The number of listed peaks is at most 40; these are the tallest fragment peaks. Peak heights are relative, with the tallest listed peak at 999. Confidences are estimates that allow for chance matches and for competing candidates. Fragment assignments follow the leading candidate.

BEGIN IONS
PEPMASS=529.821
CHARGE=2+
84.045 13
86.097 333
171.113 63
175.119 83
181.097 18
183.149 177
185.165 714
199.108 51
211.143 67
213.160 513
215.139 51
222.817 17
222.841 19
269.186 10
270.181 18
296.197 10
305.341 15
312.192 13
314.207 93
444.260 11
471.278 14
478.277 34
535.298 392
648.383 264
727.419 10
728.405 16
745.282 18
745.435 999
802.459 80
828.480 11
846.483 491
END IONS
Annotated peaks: 175.119: y1 +R | 478.277: y4 +GFV | 535.298: y5 +G | 648.383: y6 +L | 745.435: y7 +P | 846.483: y8 +T | 213.160: b2 +VI | 314.207: b3 +T | 728.405: y7-NH3 | 828.480: y8-H2O | 471.278: y9-H2O++ | 296.197: b3-H2O | 185.165: a2 | 171.113: internal LG | 181.097: internal TP-H2O | 183.149: internal PL-CO | 199.108: internal TP | 211.143: internal PL | 215.139: internal IT | 312.192: internal ITP | 86.097: immonium L/I
Candidate: VITPLGGFVR
Est. probability: 99%
Alternatives: none found
Modifications: none
Formula: C50H83N13O12
Calculated mass: 1057.6284 Da
Matched intensity: 95%
Bond coverage: 6 of 9
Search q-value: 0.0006
Organism: Verticillium dahliae
Precursor neutral mass: 1057.627 Da
Order not shown by the fragments: V1-I2, G7-V9

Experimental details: Species: Verticillium dahliae JR2. Sample conditions: strain: JR2; material: mycelium; medium: simulated xylem medium; time: 2 days; extract: GFP pull-down eluate. The protein sample was treated with trypsin for digestion. The mass spectrometer used for acquisition was Q Exactive HF. Note that fragments of known charge are reported as if singly charged.